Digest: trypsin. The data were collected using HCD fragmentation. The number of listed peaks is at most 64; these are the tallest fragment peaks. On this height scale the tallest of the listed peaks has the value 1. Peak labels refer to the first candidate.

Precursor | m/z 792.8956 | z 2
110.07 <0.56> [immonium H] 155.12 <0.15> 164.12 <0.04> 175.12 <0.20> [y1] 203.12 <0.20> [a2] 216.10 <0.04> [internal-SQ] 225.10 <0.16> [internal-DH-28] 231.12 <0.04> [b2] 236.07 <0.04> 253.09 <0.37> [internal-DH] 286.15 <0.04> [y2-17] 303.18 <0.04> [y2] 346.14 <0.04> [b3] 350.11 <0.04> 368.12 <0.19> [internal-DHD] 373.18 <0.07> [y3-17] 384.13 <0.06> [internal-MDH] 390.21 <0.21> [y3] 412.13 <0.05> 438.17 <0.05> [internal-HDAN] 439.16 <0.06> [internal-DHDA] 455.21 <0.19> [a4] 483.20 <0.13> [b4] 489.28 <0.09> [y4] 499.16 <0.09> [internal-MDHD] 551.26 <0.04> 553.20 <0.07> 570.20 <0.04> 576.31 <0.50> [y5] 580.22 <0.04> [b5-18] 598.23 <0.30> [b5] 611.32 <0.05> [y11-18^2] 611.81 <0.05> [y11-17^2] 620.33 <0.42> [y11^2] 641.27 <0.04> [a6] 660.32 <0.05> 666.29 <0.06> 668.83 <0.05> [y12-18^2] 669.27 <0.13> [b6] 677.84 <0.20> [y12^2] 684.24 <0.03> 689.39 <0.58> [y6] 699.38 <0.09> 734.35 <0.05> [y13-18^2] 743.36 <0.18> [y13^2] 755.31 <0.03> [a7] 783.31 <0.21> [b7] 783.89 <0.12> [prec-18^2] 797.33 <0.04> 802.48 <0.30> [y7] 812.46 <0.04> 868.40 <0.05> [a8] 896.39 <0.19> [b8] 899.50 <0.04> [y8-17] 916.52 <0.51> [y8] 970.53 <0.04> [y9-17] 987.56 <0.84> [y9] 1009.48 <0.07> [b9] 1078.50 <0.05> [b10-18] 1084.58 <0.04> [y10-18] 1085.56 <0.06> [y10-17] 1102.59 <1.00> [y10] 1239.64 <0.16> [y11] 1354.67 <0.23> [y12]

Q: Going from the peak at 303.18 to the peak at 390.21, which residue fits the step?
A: A residue mass of 87.03, that of serine (S), matches the observed gap of 87.03.

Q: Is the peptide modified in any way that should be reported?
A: No reportable modification.

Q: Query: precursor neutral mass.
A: The m/z less the proton mass (1.00728), all multiplied by 2, is 1583.777 Da.

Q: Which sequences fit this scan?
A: VMDHDANIISVSQR
Reliability: very high

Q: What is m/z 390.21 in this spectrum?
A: m/z: 390.21 | Ion: y3 | Description: the last 3 residues (SQR), charge 1+